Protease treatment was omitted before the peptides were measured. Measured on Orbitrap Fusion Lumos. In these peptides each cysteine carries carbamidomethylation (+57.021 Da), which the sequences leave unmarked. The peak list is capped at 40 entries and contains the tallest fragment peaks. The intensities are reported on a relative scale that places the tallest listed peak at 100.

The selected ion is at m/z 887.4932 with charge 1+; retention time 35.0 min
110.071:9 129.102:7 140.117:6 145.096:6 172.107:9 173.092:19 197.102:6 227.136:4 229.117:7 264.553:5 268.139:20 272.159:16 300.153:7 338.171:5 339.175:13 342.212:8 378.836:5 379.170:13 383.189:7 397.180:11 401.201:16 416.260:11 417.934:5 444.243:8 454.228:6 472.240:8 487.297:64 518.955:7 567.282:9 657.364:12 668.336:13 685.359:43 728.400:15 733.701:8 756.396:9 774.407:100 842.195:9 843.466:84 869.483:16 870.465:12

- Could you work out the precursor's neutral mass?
  M = (m/z − 1.00728) × 1 = 886.486 Da.

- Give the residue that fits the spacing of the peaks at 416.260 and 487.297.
  Spacing 71.037 -> alanine (A), residue mass 71.037.

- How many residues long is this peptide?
  9 residues long.

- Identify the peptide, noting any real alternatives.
  TAVEAGRAL - 99%

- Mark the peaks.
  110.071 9 ?
129.102 7 ?
140.117 6 ?
145.096 6 a2
172.107 9 ?
173.092 19 b2
197.102 6 ?
227.136 4 ?
229.117 7 ?
264.553 5 ?
268.139 20 ?
272.159 16 b3
300.153 7 int AVE
338.171 5 ?
339.175 13 ?
342.212 8 ?
378.836 5 ?
379.170 13 ?
383.189 7 b4-H2O
397.180 11 ?
401.201 16 b4
416.260 11 y4
417.934 5 ?
444.243 8 a5
454.228 6 b5-H2O
472.240 8 b5
487.297 64 y5
518.955 7 ?
567.282 9 ?
657.364 12 a7
668.336 13 b7-NH3
685.359 43 b7
728.400 15 a8
733.701 8 ?
756.396 9 b8
774.407 100 ?
842.195 9 ?
843.466 84 ?
869.483 16 precursor-H2O
870.465 12 precursor-NH3

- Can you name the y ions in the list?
  y4 and y5.